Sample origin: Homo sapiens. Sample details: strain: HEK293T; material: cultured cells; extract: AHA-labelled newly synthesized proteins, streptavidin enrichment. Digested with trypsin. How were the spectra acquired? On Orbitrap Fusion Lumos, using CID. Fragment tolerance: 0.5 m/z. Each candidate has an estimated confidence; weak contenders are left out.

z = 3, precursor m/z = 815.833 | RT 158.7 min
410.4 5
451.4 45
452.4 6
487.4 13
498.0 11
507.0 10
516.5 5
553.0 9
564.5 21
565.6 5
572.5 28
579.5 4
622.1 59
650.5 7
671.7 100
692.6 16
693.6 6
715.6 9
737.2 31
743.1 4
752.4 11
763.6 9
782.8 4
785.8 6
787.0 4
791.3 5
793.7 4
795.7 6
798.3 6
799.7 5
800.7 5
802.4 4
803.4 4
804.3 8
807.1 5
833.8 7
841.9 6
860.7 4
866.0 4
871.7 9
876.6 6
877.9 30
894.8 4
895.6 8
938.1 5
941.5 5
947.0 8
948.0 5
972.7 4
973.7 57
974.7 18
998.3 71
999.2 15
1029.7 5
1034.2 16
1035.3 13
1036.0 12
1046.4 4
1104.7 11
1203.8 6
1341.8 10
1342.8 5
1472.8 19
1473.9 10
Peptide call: [+304.2071]-LSPLPSLMVVMPLAQIK[+304.2071] 99%
Mods: a TMTpro tag on the N-terminus and a TMTpro tag on K17
Chemical formula: C101[13C]14H199N21[15N]4O27S2
Calculated mass: 2444.4760 Da
Protein: BCAS3 microtubule associated cell migration factor (BCAS3, Q9H6U6)
Residues: 517-533
Protein's organism: Homo sapiens
Stretches of unproven order: L1-L4, P5-L7
Ion assignments: 451.4: y1; 564.5: y2; 692.6: y3; 763.6: y4; 876.6: y5; 973.7: y6; 1104.7: y7; 553.0: y7 2+; 1203.8: y8; 715.6: b4; 507.0: b7 2+; 572.5: b8 2+; 622.1: b9 2+; 1341.8: b10; 671.7: b10 2+; 1472.8: b11; 737.2: b11 2+; 877.9: b14 2+; 998.3: b16 2+; 871.7: a6; 487.4: y6 2+ or b2-H2O; 452.4: y1 isotope; 565.6: y2 isotope; 693.6: y3 isotope; 974.7: y6 isotope; 1342.8: b10 isotope; 1473.9: b11 isotope